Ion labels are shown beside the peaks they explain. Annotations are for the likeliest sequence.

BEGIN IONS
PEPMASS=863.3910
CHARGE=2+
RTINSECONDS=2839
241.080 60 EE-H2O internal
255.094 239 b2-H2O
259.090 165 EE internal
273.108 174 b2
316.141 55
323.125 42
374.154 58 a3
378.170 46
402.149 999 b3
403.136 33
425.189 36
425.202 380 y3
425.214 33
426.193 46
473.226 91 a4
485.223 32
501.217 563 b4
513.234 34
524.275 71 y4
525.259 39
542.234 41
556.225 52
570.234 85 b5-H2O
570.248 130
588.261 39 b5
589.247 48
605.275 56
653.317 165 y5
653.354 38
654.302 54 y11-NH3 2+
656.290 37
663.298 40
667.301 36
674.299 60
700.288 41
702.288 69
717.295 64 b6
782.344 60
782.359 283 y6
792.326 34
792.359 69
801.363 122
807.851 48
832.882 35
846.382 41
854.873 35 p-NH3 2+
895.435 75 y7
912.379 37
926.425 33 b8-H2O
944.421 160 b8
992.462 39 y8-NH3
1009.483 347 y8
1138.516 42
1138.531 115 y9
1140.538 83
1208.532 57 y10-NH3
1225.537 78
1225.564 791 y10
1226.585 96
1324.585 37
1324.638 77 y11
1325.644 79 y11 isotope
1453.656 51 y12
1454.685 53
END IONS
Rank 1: [+42.0106]-TEEVSENIEEVYDK, almost certain, 99%
Mods: acetylation on the N-terminus
Elemental formula: C73H112N16O32
Theoretical neutral mass: 1724.7629 Da
Backbone bonds with an ion: 10 of 13
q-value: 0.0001
Protein: Glucose import ATP-binding protein GlcV (NEF87_000727, A0ABY6HNI6)
Stretches of unproven order: T1-E2, Y12-K14

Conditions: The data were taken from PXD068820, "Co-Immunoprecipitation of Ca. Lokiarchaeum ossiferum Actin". The origin of the sample is Candidatus Lokiarchaeum ossiferum. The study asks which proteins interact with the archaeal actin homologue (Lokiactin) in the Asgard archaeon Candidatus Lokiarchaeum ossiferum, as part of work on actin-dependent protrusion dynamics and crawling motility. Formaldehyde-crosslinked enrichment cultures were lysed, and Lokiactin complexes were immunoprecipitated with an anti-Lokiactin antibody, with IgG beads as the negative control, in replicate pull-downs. Mild formaldehyde crosslinking, detergent lysis, anti-Lokiactin or IgG magnetic-bead IP; on-bead LysC/trypsin digestion, C18 StageTips; nanoLC (Aurora C18, 60 min gradient) on timsTOF HT in DDA-PASEF mode; FragPipe label-free quantification. The sample: material: formaldehyde-crosslinked cell lysate; treatment: anti-Lokiactin antibody pull-down; extract: immunoprecipitation, on-bead digest. Proteins were cut into peptides with trypsin. The instrument in this experiment was timsTOF HT.